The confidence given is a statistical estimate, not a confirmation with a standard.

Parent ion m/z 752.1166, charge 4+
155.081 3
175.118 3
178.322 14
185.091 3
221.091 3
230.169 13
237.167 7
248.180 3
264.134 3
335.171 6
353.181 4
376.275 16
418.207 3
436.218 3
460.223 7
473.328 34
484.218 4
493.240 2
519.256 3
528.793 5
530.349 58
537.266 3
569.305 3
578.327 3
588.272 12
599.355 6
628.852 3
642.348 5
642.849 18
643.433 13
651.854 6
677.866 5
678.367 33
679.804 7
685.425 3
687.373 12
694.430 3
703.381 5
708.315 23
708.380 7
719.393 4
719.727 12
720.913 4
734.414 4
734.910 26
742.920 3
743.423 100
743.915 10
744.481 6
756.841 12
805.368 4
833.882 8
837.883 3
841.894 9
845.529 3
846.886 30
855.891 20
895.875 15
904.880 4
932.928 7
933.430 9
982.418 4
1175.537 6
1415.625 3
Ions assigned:
y1 +K(tmt)	376.275
y2 +P	473.328
y2++	237.167
y3 +G	530.349
y4 +L	643.433
y5 +T	744.481
y6 +T	845.529
y10++	599.355
b2 +(tmt)-DD	460.223
b8	1175.537
b8++	588.272
b15++	904.880
b11-H3PO4++	679.804
b12-H3PO4	1415.625
b12-H3PO4++	708.315
b13-H3PO4++	756.841
b14-H3PO4++	805.368
b15-H3PO4++	855.891
b15-H2O++	895.875
b17-H3PO4++	932.928
int GPPT	353.181
whole tag	230.169
b17-H3PO4++ M+1	933.430
Proposed sequence: (tmt)-DDERSEVDGGS(ph)GPPTPGPTTTLGPK(tmt)
ID confidence: confident, 99%
Elemental formula: C118[13C]8H204N31[15N]2O49P | Calculated monoisotopic mass: 3004.4432 Da | Intensity explained: 43% | Bond coverage: 9 of 24 | Precursor neutral mass: 3004.437 Da | Order not fixed by the main ion series: D1-D2, E3-D8, G9-T15, P16-T19

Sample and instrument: The sample analysed here came from Mus musculus. Conditions of this sample: strain: C57BL/6J; material: quadriceps muscle; extract: TiO2 phosphopeptide enrichment (acetyl-lysine flow-through); sex: female; mixed groups: young, aged, aged + Corylin, pooled reference. The digesting enzyme was trypsin. For these measurements the instrument was Orbitrap Fusion Lumos.